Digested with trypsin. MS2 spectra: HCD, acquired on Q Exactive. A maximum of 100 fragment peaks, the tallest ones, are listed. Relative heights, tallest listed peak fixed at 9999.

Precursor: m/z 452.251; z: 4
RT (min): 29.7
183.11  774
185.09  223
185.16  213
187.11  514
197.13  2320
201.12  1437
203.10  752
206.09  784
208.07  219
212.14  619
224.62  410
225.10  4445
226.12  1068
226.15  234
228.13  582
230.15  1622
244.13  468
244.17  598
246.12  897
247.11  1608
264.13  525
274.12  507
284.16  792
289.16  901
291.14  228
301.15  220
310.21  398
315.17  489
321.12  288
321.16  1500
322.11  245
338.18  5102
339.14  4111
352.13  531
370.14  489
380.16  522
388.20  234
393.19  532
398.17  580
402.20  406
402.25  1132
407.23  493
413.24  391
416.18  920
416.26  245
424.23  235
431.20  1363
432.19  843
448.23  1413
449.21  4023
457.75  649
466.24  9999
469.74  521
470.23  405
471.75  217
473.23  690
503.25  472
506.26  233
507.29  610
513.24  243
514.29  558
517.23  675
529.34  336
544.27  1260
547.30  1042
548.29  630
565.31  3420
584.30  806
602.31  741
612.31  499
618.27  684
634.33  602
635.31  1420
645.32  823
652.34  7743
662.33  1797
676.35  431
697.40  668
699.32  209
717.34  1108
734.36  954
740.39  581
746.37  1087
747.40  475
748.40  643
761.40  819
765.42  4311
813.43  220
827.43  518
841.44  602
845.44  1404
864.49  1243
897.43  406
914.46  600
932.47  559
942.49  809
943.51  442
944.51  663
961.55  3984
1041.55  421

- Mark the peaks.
  183.11 → b2-H2O
185.09 → int(TT-H2O)
187.11 → int(SV)
197.13 → int(PV)
201.12 → b2
203.10 → int(TT)
212.14 → int(TK-H2O)
226.15 → int(KP)
228.13 → int(VQ)
230.15 → int(TK)
244.13 → int(DK)
284.16 → b3-H2O
301.15 → int(KGD)
310.21 → int(PVI)
315.17 → int(SVQ)
338.18 → y2
402.20 → int(TKGD)
413.24 → b4-NH3
416.18 → int(KGDD)
448.23 → y3-H2O
449.21 → y3-NH3
466.24 → y3
471.75 → b9^2
547.30 → y4-H2O
565.31 → y4
584.30 → b6-H2O
602.31 → b6
634.33 → y5-H2O
635.31 → y5-NH3
652.34 → y5
717.34 → b7
748.40 → y6-NH3
765.42 → y6
827.43 → b8-H2O
845.44 → b8
864.49 → y7
942.49 → b9
961.55 → y8
1041.55 → b10

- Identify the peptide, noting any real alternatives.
  VTTKGDDKPVISVQYR [almost certain, 99%]

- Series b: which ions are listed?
  b2, b6, b7, b8, b9 and b10.

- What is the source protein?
  Heat shock 70 kDa protein (LMXM_28_2770, E9B099), residues 94 to 109.

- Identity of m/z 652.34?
  At m/z 652.34: y5, corresponding to the last 5 residues (SVQYR), charge 1+.